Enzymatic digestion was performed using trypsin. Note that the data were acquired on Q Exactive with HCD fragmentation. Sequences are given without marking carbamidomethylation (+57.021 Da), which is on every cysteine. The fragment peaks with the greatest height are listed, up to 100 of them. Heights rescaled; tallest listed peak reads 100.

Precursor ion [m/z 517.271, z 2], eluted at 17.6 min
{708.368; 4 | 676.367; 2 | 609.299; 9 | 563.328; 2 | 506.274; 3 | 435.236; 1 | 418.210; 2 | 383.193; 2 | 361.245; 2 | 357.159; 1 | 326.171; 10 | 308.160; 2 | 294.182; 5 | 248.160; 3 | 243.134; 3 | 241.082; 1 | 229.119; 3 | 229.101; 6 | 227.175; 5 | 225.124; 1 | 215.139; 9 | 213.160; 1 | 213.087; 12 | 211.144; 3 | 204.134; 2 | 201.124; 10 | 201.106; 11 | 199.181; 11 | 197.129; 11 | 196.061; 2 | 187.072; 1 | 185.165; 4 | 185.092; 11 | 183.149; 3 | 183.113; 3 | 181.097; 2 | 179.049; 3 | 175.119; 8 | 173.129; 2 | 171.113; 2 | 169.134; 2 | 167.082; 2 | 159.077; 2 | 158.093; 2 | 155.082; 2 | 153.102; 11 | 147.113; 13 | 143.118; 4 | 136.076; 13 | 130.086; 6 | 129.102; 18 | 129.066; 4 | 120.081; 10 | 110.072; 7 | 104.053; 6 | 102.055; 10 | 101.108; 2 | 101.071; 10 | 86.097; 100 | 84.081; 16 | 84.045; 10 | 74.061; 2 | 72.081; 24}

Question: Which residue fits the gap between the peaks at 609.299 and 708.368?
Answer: Measured gap 99.069 versus residue mass 99.068: a match to valine (V).

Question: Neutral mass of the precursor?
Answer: 1032.527 Da [(m/z − 1.00728) × 2].

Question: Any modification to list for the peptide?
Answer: Nope.

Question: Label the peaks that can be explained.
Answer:
y1 +R: 175.119
y3 +PY: 435.236
y5 +SS: 609.299
y6 +V: 708.368
b2 +DP: 213.087
b3 +L: 326.171
y1-NH3: 158.093
y3-NH3: 418.210
b3-H2O: 308.160
a2: 185.092
PL-CO internal: 183.149
LV-CO internal: 185.165
PL internal: 211.144
LV internal: 213.160
imm. V: 72.081
imm. L/I: 86.097
imm. Y: 136.076

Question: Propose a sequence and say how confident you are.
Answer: {"DPLVSSPYR": "firm"}

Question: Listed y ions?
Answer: y1, y3, y5 and y6.